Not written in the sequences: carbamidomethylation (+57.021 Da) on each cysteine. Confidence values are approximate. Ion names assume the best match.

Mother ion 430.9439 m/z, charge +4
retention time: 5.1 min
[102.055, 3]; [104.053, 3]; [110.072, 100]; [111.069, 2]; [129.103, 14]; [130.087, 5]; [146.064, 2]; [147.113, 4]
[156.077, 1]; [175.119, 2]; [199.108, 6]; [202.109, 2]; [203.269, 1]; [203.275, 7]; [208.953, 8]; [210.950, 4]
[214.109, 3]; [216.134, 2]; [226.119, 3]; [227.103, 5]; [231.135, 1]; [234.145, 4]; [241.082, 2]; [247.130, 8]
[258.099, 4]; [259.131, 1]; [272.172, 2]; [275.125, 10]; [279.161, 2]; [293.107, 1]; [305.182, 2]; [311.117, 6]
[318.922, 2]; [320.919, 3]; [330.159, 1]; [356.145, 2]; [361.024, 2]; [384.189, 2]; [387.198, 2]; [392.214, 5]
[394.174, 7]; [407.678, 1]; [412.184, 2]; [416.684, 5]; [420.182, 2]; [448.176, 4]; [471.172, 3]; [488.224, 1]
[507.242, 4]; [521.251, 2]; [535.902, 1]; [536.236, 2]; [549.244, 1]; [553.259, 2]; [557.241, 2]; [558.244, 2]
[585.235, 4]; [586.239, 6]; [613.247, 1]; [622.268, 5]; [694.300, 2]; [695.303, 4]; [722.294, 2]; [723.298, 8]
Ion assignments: 147.113 is y1 +K, 234.145 is y2 +S, 305.182 is y3 +A, 392.214 is y4 +S, 507.242 is y5 +D, 622.268 is y6 +D, 227.103 is b2 +PE, 356.145 is b3 +E, 471.172 is b4 +D, 129.103 is y1-H2O, 130.087 is y1-NH3, 216.134 is y2-H2O, 488.224 is y9-H2O^2, 199.108 is a2, 102.055 is immonium E
Potential peptides:
1. PEEDKEENKDDSASK (confident, 99%)
Monoisotopic mass: 1719.7435 Da; Error: +1.7 ppm; Share of listed intensity explained: 21%; Backbone bonds with an ion: 9 of 14; From protein: Methyl-CpG-binding domain protein 1 (MBD1, Q9UIS9); Protein positions: 544-558; Stretches of unproven order: P1-E2, K5-K9

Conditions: Species sampled: Homo sapiens. The sample: strain: U2OS; material: cells; method: Q Exactive HF. Fragmentation mode: HCD.